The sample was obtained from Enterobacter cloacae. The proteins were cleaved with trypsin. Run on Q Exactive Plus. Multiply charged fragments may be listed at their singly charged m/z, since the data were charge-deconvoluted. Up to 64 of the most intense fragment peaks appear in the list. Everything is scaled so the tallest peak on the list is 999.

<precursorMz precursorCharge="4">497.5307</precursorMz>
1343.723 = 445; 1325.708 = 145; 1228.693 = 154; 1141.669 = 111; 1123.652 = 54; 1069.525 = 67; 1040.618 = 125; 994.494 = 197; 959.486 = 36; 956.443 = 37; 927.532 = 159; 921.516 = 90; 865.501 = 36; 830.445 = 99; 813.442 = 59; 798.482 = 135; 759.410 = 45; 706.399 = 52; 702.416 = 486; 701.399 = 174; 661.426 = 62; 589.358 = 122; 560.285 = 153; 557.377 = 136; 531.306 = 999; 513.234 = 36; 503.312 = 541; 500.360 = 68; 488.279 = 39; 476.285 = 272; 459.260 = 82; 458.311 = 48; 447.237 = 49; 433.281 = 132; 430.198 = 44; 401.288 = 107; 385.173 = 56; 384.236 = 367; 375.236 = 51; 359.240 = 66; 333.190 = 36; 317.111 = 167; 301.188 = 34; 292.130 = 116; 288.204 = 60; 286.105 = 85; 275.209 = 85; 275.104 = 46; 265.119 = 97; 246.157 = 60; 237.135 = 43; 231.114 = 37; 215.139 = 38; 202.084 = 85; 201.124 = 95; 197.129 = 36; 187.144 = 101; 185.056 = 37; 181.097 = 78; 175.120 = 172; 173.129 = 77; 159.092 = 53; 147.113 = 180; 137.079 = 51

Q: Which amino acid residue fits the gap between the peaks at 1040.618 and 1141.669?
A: The step is 101.051; threonine (T) has residue mass 101.048 and matches it.

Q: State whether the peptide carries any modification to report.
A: No, none to report.

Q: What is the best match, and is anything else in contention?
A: {"RINFIDSTIEHTTALKK": "99%"}

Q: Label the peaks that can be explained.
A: y1 = 147.113, y2 = 275.209, b3 = 384.236, a4 = 503.312, b4 = 531.306, y6 = 661.426, b6 = 759.410, y7 = 798.482, y8 = 927.532, y9 = 1040.618, y10-H2O = 1123.652, y10 = 1141.669, y11 = 1228.693, y12-H2O = 1325.708, y12 = 1343.723